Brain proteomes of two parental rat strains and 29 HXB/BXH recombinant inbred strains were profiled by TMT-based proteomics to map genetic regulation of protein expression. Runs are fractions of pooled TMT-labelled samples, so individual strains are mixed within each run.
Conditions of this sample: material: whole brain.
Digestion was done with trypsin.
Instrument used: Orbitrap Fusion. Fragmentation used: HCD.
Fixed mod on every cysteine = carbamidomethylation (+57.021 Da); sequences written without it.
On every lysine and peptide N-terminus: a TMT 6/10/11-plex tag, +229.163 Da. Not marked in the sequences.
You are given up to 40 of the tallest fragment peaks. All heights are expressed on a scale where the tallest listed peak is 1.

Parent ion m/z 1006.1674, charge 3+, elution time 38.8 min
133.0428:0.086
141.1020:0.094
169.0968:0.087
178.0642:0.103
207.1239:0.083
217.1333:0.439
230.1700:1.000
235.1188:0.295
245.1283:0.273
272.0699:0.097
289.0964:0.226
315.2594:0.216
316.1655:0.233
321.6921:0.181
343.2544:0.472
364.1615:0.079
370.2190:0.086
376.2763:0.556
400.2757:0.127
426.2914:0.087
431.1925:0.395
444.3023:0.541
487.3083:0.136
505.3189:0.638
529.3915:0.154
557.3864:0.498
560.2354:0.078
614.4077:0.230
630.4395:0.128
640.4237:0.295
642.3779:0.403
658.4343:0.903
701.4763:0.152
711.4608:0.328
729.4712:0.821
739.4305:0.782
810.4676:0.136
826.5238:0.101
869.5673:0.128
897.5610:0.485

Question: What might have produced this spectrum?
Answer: LTLTAPAPFADESSCQCQAPHEK (0.99)

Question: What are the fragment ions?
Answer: intact tag (230.1700); b4 (658.4343); b5 (729.4712); y4 (739.4305); y2 (505.3189); y1 (376.2763); b2 (444.3023); b3 (557.3864); b7 (897.5610); b1 (343.2544); PF-CO internal (217.1333); y3 (642.3779); PFAD internal (431.1925); b5-H2O (711.4608); b4-H2O (640.4237); PH internal (235.1188); PF internal (245.1283); APF internal (316.1655); CQ internal (289.0964); a1 (315.2594); y3²⁺ (321.6921); a3 (529.3915); a5 (701.4763); y2-H2O (487.3083); y5 (810.4676); a4 (630.4395); a7 (869.5673); b6 (826.5238); AP-CO internal (141.1020); AP internal (169.0968); b2-H2O (426.2914); y4²⁺ (370.2190); imm C(cam) (133.0428); PH-CO internal (207.1239); PHE internal (364.1615); PFADE internal (560.2354)

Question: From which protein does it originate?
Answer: Choline-phosphate cytidylyltransferase B (Pcyt1b, Q9QZC4), residues 39 to 61.

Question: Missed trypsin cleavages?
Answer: It has none.

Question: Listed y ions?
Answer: y1, y2, y3, y4 and y5.